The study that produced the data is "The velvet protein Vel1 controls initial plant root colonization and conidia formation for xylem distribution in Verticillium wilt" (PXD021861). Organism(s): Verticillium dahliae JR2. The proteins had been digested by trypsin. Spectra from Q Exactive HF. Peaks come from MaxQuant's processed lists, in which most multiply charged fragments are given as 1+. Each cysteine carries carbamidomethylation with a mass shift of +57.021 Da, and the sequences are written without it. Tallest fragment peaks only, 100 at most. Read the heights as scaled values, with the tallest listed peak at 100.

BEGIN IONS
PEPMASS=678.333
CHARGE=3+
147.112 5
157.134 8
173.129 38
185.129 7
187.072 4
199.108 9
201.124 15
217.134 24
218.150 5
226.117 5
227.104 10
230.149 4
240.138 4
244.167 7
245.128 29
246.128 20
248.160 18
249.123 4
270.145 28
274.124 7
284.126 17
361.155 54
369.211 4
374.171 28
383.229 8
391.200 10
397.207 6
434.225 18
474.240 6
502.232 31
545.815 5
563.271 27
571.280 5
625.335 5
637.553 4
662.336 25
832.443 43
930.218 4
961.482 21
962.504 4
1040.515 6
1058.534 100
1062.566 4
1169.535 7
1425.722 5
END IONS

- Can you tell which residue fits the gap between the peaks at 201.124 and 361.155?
  The spacing of 160.031 matches cysteine (C) with carbamidomethylation, whose residue mass is 160.031.

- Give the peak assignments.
  147.112 (y1 +K), 248.160 (y2 +T), 434.225 (y4 +GE), 563.271 (y5 +E), 662.336 (y6 +V), 832.443 (y8 +GL), 961.482 (y9 +E), 1058.534 (y10 +P), 201.124 (b2 +SL), 361.155 (b3 +C), 474.240 (b4 +I), 230.149 (y2-H2O), 1040.515 (y10-H2O), 173.129 (a2), 187.072 (int EG), 199.108 (int PE-CO), 217.134 (int PF-CO), 226.117 (int QP), 227.104 (int PE), 245.128 (int PF), 246.128 (int LC-CO), 274.124 (int LC), 284.126 (int PEG), 374.171 (int PFE), 397.207 (int PEGL), 502.232 (int PFEQ)

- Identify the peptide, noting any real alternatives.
  SLCIPFEQPEGLVEGETK
Conf.: 99%